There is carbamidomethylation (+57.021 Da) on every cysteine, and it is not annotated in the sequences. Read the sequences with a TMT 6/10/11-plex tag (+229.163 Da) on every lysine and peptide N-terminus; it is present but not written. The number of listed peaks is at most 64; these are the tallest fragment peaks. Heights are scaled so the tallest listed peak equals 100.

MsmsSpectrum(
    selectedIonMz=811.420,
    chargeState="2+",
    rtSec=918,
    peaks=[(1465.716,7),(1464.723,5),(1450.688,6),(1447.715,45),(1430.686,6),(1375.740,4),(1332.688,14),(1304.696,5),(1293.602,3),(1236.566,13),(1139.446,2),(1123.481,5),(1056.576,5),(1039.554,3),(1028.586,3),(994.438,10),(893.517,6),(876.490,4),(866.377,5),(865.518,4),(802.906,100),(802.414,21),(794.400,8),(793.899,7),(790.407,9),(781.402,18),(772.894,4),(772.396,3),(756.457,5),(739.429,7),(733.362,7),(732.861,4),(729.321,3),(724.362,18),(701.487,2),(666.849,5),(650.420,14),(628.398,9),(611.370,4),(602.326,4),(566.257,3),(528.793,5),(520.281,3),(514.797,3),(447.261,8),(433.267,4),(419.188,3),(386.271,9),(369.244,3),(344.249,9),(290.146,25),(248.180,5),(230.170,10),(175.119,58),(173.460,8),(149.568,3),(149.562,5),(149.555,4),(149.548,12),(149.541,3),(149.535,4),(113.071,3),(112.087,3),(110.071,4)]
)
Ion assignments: 110.071 [immonium H], 112.087 [immonium R-NH3], 175.119 [y1], 230.170 [intact tag], 290.146 [y2], 386.271 [b1], 419.188 [y3], 447.261 [b5 2+], 520.281 [b6-NH3 2+], 528.793 [b6 2+], 566.257 [y4], 602.326 [b7 2+], 611.370 [b3-NH3], 628.398 [b3], 666.849 [b8 2+], 724.362 [b9 2+], 729.321 [y5], 739.429 [b4-NH3], 756.457 [b4], 802.414 [precursor-H2O 2+], 802.906 [precursor-NH3 2+], 865.518 [a5], 866.377 [y6], 876.490 [b5-NH3], 893.517 [b5], 994.438 [y7], 1028.586 [a6], 1039.554 [b6-NH3], 1056.576 [b6], 1123.481 [y8], 1236.566 [y9], 1304.696 [a8], 1332.688 [b8], 1430.686 [b9-NH3], 1447.715 [b9]
Candidate: RIEQHYFEDR
Probability: 99%
PTMs: only the fixed ones; Molecular formula: C69[13C]4H109N20[15N]O21; Theoretical neutral mass: 1620.8211 Da; Matched intensity: 72%; Bonds covered: 9 of 9; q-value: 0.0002; Source protein: Metaxin-2 (MTX2, O75431); Residues: 248-257; Organism: Homo sapiens; Order not shown by the fragments: none

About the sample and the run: The sample under study is from Homo sapiens. Proteolytic enzyme: trypsin. The mass spectrometer used was Orbitrap Fusion, with HCD as the fragmentation method.